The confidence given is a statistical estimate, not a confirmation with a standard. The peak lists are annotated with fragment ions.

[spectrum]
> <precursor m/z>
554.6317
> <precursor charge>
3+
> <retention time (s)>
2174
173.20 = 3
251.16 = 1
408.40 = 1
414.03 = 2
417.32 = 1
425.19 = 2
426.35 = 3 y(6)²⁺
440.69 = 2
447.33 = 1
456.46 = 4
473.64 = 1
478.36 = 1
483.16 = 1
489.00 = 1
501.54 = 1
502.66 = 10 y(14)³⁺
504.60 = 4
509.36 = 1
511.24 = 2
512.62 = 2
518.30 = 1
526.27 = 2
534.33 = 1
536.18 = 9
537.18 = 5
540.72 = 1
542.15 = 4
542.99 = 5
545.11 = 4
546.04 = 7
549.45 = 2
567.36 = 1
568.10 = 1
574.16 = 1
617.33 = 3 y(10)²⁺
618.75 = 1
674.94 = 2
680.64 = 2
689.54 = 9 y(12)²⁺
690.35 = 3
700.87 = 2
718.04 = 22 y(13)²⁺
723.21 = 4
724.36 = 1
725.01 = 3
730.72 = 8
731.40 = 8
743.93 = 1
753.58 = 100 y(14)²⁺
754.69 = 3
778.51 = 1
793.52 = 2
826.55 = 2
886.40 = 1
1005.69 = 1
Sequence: GVAGGSVAVLC[+71.0371]PYNRK
Certainty: moderate, 65%
Lower-ranked matches: none of these - very weak, 35%

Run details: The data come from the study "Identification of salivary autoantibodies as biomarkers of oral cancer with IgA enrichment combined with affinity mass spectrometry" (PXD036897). The sample was obtained from Homo sapiens. Recorded for this sample: run type: fraction series; strain: OECM-1 and SCC4 cell lysate (mixed); material: antigens immunoprecipitated with salivary IgA; treatment: pull-down with pooled salivary IgA (peptide M beads); extract: SDS-PAGE in-gel tryptic digest; fraction: gel slice 04. Proteins were cut into peptides with trypsin. Spectra were acquired by CID fragmentation; the instrument was LTQ Orbitrap XL. Fragment tolerance: 0.5 m/z.